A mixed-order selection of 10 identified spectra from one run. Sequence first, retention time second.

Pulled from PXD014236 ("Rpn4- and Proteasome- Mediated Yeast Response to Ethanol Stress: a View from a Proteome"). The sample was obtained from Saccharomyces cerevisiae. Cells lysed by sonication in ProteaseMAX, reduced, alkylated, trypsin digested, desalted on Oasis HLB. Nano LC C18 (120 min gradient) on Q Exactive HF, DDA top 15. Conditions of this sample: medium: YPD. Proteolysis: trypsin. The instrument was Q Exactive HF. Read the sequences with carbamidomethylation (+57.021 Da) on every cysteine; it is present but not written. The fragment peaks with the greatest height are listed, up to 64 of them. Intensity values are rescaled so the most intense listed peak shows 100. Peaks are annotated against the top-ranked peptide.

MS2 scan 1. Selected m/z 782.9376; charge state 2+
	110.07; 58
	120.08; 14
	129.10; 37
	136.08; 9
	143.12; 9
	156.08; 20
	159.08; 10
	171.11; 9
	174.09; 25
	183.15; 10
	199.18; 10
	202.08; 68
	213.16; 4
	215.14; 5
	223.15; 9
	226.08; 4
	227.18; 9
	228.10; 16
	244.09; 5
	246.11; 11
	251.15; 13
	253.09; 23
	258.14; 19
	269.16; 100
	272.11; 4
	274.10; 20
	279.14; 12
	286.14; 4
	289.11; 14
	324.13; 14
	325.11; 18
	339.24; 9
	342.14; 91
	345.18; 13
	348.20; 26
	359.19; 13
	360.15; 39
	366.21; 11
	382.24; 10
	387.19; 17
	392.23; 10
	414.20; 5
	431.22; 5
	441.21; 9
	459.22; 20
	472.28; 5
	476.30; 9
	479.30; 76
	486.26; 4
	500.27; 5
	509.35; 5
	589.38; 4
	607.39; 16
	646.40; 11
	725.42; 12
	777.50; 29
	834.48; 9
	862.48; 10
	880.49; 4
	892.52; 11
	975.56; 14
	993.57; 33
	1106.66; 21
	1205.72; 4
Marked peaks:
y2: 269.16
y3: 382.24
y4: 479.30
y5: 607.39
y7: 777.50
y8: 892.52
y9: 993.57
y10: 1106.66
y11: 1205.72
b2: 202.08
b3: 289.11
b4: 360.15
b5: 459.22
y2-H2O: 251.15
y9-H2O: 975.56
b4-H2O: 342.14
b5-H2O: 441.21
a2: 174.09
a5: 431.22
internal-AV-CO: 143.12
internal-SA: 159.08
internal-AV: 171.11
internal-VI: 213.16
internal-IT: 215.14
internal-SSA-H2O: 228.10
internal-SSA: 246.11
internal-SAV: 258.14
internal-TDG: 274.10
internal-DGL: 286.14
internal-LKP: 339.24
internal-SSAV: 345.18
internal-PIH: 348.20
internal-ITDG: 387.19
internal-KPIH: 476.30
Imm-H: 110.07
Possible peptides:
1. NSSAVITDGLKPIHI (99%)
Retention time: 64.5 min

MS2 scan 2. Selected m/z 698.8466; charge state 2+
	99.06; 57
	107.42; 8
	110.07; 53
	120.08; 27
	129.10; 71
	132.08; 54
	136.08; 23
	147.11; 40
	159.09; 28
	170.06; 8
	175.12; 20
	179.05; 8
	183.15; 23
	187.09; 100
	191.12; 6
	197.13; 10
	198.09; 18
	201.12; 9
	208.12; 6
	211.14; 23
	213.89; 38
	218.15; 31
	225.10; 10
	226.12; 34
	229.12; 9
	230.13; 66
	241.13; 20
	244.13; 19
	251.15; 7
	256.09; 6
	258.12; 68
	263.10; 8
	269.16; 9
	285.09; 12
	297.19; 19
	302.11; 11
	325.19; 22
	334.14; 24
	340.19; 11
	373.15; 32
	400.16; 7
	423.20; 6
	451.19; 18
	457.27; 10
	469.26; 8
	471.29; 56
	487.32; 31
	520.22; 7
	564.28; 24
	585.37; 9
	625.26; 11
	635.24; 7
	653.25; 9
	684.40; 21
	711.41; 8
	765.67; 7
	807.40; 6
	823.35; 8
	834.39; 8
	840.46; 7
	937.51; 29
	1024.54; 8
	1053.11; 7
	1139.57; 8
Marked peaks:
y1: 147.11
y2: 218.15
y5: 487.32
y7: 711.41
y8: 840.46
y9: 937.51
y9 2+: 469.26
y10: 1024.54
y11: 1139.57
b2: 258.12
b3: 373.15
y1-H2O: 129.10
y2-NH3: 201.12
a2: 230.13
internal-PESH: 451.19
internal-PESHI: 564.28
Imm-H: 110.07
Imm-W: 159.09
Possible peptides:
1. AWDSPESHIGVAK (98%)
Retention time: 43.1 min

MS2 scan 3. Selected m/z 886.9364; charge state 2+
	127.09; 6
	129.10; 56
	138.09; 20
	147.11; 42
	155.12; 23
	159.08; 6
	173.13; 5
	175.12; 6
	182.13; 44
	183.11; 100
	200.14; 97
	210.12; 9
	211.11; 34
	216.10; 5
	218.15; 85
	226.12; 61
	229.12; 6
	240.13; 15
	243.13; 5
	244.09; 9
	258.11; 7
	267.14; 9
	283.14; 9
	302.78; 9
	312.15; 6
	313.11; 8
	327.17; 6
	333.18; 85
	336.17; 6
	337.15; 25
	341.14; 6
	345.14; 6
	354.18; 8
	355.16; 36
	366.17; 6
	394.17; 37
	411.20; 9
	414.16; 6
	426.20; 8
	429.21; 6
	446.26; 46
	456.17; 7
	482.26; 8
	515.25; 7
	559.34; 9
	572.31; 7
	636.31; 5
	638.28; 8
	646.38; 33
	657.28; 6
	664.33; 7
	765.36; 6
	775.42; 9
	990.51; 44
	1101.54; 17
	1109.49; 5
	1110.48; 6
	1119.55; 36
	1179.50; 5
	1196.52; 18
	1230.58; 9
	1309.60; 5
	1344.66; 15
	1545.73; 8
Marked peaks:
y1: 147.11
y2: 218.15
y3: 333.18
y4: 446.26
y5: 559.34
y6: 646.38
y7: 775.42
y9: 990.51
y10: 1119.55
y12: 1344.66
y15: 1545.73
b5: 429.21
y1-H2O: 129.10
y10-H2O: 1101.54
y11-NH3: 1230.58
y12-NH3 2+: 664.33
b2-H2O: 210.12
b2-NH3: 211.11
b3-H2O: 267.14
b4-H2O: 354.18
b4-NH3: 355.16
b5-H2O: 411.20
b7-H2O: 636.31
b8-H2O: 765.36
b11-H2O: 1109.49
b12-H2O: 1196.52
b13-H2O: 1309.60
a2: 200.14
internal-TN: 216.10
internal-PQ: 226.12
internal-ID: 229.12
internal-NE: 244.09
internal-QE: 258.11
internal-GPQ: 283.14
internal-ETN: 345.14
Possible peptides:
1. QVGSGPQETNESLIDAK (99%)
Retention time: 46.0 min

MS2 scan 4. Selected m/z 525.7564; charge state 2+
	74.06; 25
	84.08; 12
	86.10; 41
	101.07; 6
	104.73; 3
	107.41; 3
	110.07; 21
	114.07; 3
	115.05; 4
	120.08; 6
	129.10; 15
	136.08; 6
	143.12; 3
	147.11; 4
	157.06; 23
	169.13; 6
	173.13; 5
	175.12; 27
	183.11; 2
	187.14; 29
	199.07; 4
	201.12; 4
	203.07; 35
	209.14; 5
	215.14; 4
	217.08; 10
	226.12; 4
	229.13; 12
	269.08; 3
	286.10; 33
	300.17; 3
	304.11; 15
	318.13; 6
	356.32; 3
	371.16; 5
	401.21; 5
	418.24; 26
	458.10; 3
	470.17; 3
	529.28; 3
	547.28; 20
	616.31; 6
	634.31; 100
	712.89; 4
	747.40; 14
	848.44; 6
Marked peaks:
y1: 175.12
y4: 418.24
y5: 547.28
y6: 634.31
y7: 747.40
y8: 848.44
b2: 203.07
b3: 304.11
y2-NH3: 229.13
y3-NH3: 300.17
y4-NH3: 401.21
y5-H2O: 529.28
y6-H2O: 616.31
b3-H2O: 286.10
internal-IS-CO: 173.13
internal-IS-H2O: 183.11
internal-TI-CO: 187.14
internal-DT-H2O: 199.07
internal-IS: 201.12
internal-TI: 215.14
internal-DT: 217.08
internal-SET: 318.13
Imm-T: 74.06
Imm-L/I: 86.10
Possible peptides:
1. SDTISETAAR (99%)
Retention time: 26.7 min

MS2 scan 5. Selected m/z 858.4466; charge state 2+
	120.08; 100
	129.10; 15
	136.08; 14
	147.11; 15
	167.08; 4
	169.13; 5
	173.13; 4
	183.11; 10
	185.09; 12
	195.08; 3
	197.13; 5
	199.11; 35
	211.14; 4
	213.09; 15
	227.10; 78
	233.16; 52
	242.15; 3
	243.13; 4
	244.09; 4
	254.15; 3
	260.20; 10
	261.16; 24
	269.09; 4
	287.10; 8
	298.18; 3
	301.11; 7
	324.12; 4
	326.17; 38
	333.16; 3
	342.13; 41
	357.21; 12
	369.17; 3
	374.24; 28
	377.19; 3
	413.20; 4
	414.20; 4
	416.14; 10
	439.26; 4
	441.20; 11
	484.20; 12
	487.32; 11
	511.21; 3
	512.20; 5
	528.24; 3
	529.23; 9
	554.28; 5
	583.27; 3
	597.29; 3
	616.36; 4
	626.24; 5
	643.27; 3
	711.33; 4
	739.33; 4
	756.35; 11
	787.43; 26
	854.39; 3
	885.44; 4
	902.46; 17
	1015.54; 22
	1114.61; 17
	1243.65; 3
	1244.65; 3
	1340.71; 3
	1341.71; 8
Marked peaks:
y1: 147.11
y2: 260.20
y3: 374.24
y4: 487.32
y5: 616.36
y7: 787.43
y8: 902.46
y9: 1015.54
y10: 1114.61
y11: 1243.65
y12: 1340.71
b2: 261.16
y1-H2O: 129.10
y3-NH3: 357.21
a2: 233.16
internal-DP-CO: 185.09
internal-PE-CO: 199.11
internal-DP: 213.09
internal-PE: 227.10
internal-EI: 243.13
internal-NE: 244.09
internal-DGN: 287.10
internal-GNE: 301.11
internal-DPE-H2O: 324.12
internal-LDP: 326.17
internal-DPE: 342.13
internal-GNEI: 414.20
internal-DGNE: 416.14
internal-PEVI: 439.26
internal-DPEV: 441.20
internal-PEVID: 554.28
Imm-F: 120.08
y11 isotope: 1244.65
Possible peptides:
1. FLDPEVIDGNEINLK (99%)
Retention time: 84.5 min

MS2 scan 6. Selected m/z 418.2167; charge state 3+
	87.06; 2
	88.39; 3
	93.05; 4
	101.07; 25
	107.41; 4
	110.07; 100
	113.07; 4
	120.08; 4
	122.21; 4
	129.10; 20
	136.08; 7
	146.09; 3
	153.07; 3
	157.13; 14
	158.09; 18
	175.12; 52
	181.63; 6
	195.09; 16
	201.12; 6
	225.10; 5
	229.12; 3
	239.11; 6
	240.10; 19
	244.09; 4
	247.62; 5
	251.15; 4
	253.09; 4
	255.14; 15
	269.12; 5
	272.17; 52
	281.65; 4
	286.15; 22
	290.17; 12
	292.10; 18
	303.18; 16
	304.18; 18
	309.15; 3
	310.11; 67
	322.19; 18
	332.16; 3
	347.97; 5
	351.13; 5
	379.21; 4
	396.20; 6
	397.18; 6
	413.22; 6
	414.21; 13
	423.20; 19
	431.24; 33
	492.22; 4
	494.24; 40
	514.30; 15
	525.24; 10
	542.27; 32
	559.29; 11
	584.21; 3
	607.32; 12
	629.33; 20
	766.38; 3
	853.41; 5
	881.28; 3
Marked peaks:
y1: 175.12
y2: 303.18
y3: 431.24
y4: 559.29
b3: 322.19
b4: 379.21
b5: 494.24
b5 2+: 247.62
b6: 607.32
y1-NH3: 158.09
y2-NH3: 286.15
y3-H2O: 413.22
y3-NH3: 414.21
y4-NH3: 542.27
b3-H2O: 304.18
a2: 157.13
internal-HG: 195.09
internal-LS: 201.12
internal-DL: 229.12
internal-IH: 251.15
internal-HGD: 310.11
internal-IHGD: 423.20
Imm-Q: 101.07
Imm-H: 110.07
Possible peptides:
1. AIHGDLSQQQR (99%)
Retention time: 22.1 min

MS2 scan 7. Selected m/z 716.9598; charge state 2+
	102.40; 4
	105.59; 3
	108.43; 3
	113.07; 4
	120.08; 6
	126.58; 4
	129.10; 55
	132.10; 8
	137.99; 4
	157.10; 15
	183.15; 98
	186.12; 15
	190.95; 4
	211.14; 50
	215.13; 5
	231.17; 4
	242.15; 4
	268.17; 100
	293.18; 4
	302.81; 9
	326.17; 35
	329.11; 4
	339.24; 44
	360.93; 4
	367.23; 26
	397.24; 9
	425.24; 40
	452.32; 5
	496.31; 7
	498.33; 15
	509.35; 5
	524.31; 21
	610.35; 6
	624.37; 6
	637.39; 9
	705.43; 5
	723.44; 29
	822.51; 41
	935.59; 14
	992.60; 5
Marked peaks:
y1: 132.10
y2: 231.17
y5: 498.33
b5: 509.35
b6: 624.37
b7: 723.44
b8: 822.51
b9: 935.59
b7-H2O: 705.43
Possible peptides:
1. LGKPLDVVIPIGVL (99%)
Retention time: 105.6 min

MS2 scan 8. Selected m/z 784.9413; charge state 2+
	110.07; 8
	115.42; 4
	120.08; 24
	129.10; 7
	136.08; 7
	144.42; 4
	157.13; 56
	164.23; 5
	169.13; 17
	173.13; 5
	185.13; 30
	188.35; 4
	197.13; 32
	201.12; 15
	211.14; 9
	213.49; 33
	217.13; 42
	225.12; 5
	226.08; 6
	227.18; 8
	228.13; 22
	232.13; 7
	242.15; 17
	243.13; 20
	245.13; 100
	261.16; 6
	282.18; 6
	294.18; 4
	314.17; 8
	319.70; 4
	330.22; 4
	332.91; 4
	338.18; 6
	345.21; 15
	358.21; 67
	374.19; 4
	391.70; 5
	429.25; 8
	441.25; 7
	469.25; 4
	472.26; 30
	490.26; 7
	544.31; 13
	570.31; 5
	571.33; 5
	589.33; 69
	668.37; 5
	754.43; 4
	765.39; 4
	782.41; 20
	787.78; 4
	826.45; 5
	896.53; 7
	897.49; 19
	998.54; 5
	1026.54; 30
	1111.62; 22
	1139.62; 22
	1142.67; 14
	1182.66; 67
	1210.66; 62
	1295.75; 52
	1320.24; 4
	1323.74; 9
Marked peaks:
b2: 185.13
b3: 314.17
b7: 782.41
b9: 1026.54
b10: 1139.62
b10 2+: 570.31
b11: 1210.66
b12: 1323.74
y3-H2O: 228.13
b7-NH3: 765.39
a2: 157.13
a9: 998.54
a10: 1111.62
a11: 1182.66
a12: 1295.75
internal-PFL: 358.21
internal-PFLA: 429.25
internal-NPTR: 469.25
Imm-F: 120.08
Possible peptides:
1. ALENPTRPFLAILGG (99%)
Retention time: 97.4 min

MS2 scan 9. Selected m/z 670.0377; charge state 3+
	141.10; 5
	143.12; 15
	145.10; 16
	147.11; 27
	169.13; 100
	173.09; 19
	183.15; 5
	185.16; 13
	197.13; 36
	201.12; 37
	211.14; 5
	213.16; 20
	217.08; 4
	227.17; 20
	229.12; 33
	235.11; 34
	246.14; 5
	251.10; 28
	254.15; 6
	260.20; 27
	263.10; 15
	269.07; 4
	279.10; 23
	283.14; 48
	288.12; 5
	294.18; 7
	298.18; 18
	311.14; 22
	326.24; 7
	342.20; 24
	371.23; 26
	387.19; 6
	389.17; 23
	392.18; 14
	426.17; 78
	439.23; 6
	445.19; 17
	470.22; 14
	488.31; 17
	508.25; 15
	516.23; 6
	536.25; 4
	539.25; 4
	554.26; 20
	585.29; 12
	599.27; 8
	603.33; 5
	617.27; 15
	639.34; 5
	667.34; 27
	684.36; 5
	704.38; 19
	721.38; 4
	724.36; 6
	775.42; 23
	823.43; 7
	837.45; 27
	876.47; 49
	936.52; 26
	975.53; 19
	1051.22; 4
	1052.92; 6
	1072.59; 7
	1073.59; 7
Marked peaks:
y1: 147.11
y2: 260.20
y4: 488.31
y5: 603.33
y6: 704.38
y7: 775.42
y8: 876.47
y9: 975.53
y10: 1072.59
b3: 439.23
b4: 554.26
b5: 667.34
b7: 837.45
b8: 936.52
y3-H2O: 371.23
b4-H2O: 536.25
a5: 639.34
internal-GVP: 254.15
internal-ATD: 288.12
internal-PVT: 298.18
internal-DIL: 342.20
internal-ATDV: 387.19
internal-TATD: 389.17
internal-YDI: 392.18
internal-FYD: 426.17
internal-TDVE: 445.19
internal-FYDI: 539.25
internal-PVTATD: 585.29
y10 isotope: 1073.59
Possible peptides:
1. KFYDILGVPVTATDVEIK (98%)
Retention time: 88.3 min

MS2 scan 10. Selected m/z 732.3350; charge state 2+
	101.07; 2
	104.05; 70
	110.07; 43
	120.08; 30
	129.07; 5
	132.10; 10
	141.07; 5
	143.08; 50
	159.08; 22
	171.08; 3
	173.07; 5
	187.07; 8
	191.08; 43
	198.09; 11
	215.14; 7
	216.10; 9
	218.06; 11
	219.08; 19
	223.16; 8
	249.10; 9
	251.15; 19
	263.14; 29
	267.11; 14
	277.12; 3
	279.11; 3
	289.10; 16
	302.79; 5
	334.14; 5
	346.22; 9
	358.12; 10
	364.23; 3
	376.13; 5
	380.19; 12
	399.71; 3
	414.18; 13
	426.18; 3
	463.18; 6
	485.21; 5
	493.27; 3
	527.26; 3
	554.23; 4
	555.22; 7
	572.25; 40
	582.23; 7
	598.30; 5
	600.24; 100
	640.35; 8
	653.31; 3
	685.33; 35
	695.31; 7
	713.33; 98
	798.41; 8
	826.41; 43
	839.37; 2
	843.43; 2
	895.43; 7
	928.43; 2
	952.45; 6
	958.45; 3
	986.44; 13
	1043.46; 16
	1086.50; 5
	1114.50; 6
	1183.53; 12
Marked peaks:
y1: 132.10
y2: 263.14
b2: 187.07
b3: 334.14
b4: 463.18
b5: 600.24
b6: 713.33
b7: 826.41
b8: 986.44
b9: 1043.46
b10: 1114.50
b5-H2O: 582.23
b6-H2O: 695.31
b11-H2O: 1183.53
a2: 159.08
a5: 572.25
a6: 685.33
a7: 798.41
a8: 958.45
a10: 1086.50
internal-GA-CO: 101.07
internal-GA: 129.07
internal-SM-CO: 191.08
internal-GAS-H2O: 198.09
internal-GAS: 216.10
internal-CG: 218.06
internal-SM: 219.08
internal-HL-CO: 223.16
internal-EH-H2O: 249.10
internal-HL: 251.15
internal-EH: 267.11
internal-FE: 277.12
internal-CGA: 289.10
internal-HLL: 364.23
internal-CGAS: 376.13
internal-EHL: 380.19
internal-FEH: 414.18
internal-AFEH: 485.21
internal-EHLL: 493.27
internal-FEHL: 527.26
Imm-M: 104.05
Imm-H: 110.07
Imm-F: 120.08
Possible peptides:
1. DAFEHLLCGASML (99%)
Retention time: 103.2 min